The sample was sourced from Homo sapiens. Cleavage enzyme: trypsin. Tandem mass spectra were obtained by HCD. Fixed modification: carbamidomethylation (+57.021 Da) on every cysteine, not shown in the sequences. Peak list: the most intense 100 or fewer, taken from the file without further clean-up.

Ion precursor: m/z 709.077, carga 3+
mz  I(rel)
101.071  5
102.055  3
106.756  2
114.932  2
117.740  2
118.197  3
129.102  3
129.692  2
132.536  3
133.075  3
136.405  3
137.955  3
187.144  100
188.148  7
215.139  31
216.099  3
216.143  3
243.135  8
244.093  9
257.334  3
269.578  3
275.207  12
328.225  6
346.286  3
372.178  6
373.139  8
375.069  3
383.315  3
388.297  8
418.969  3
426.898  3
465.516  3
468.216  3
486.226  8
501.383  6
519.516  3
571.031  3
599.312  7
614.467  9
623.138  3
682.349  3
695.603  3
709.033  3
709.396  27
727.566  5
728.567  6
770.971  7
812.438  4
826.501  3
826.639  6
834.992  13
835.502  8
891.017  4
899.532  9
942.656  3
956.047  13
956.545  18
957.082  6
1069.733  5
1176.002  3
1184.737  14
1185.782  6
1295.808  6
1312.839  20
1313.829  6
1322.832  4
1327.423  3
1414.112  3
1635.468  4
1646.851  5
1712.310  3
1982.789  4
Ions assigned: 275.207 is y2 +KK, 388.297 is y3 +I, 501.383 is y4 +L, 614.467 is y5 +L, 727.566 is y6 +L, 1184.737 is y10, 834.992 is y14++, 956.047 is y16++ +LE, 215.139 is b2 +TI, 328.225 is b3 +L, 129.102 is y1-H2O, 682.349 is b6-H2O, 187.144 is a2, 216.099 is internal-EN-CO, 243.135 is internal-LE, 244.093 is internal-EN, 372.178 is internal-LEE, 373.139 is internal-EEN, 486.226 is internal-LEEN, 101.071 is Imm-Q, 102.055 is Imm-E, 188.148 is a2 isotope, 216.143 is b2 isotope, 956.545 is y16++ isotope
What it could be:
  TILEENIQDQDVLLLIKK | 90%
PTMs: none | Formula: C95H165N23O31 | Share of listed intensity explained: 57% | From protein: Ubiquitin-associated domain-containing protein 1 (UBAC1, Q9BSL1) | Neutral mass: 2124.209 Da | Order taken from the database: T1-I2, E5-Q8, D9-V12